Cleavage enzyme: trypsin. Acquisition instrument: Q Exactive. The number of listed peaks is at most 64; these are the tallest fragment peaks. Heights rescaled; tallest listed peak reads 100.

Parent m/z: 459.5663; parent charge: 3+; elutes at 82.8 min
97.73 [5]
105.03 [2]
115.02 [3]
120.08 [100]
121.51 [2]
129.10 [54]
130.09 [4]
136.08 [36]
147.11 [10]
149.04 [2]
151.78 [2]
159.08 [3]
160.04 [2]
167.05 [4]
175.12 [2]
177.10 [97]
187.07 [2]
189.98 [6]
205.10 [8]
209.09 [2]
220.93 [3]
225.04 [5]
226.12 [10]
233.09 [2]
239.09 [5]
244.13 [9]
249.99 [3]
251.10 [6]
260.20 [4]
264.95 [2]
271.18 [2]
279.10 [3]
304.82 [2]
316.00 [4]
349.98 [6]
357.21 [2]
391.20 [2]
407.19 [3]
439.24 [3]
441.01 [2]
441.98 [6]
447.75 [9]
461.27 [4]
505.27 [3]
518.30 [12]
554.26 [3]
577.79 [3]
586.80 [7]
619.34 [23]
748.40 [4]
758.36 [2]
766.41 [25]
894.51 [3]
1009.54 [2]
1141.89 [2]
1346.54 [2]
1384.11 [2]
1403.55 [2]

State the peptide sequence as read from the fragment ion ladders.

In neutral form, the 3+ precursor at m/z 459.5663 has a mass of 1375.677 Da.

The y ladder begins at 19.018 (water plus a proton) and is read from the C-terminus:
y1 147.11: +128.09 = K
y2 260.20: +113.09 = L/I
y4 461.27: +201.07 = a gap, perhaps N + S
y5 518.30: +57.03 = G
y6 619.34: +101.04 = T
y7 766.41: +147.07 = F
y8 894.51: +128.10 = K
y9 1009.54: +115.03 = D
MH+ exceeds the last y ion by 367.14, corresponding to a gap that this step does not resolve

b ladder, starting at 1.007 for a proton, read from the N-terminus:
b2 205.10: +204.09 = a gap, perhaps F + G
b? 758.36: +553.26 = a gap that this step does not resolve

The complement of y 1009.54 lies 163.05 from b 205.10: Y

Partial sequence: (204.09 Da)YDKFTG(201.07 Da)LK. Leu and Ile weigh the same, so both are written L.

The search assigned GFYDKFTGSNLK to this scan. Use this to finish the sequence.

204.09: GF, 204.090 by calculation
201.07: SN, 201.075 by calculation
The whole peptide comes to 1375.677 Da, against 1375.677 measured.

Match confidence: very strong
Peak labels: y(1) at 147.11; y(2) at 260.20; y(4) at 461.27; y(5) at 518.30; y(6) at 619.34; y(7) at 766.41; y(8) at 894.51; y(8)^2+ at 447.75; y(9) at 1009.54; y(9)^2+ at 505.27; y(10)^2+ at 586.80; b(2) at 205.10; b(6) at 758.36; y(1)-H2O at 129.10; y(1)-NH3 at 130.09; y(3)-NH3 at 357.21; y(7)-H2O at 748.40; y(8)-NH3^2+ at 439.24; y(10)-H2O^2+ at 577.79; a(2) at 177.10; int TG at 159.08; int DK at 244.13; int YD-CO at 251.10; int YD at 279.10; int DKF at 391.20; int YDK at 407.19; int FYDK at 554.26; immonium F at 120.08; immonium Y at 136.08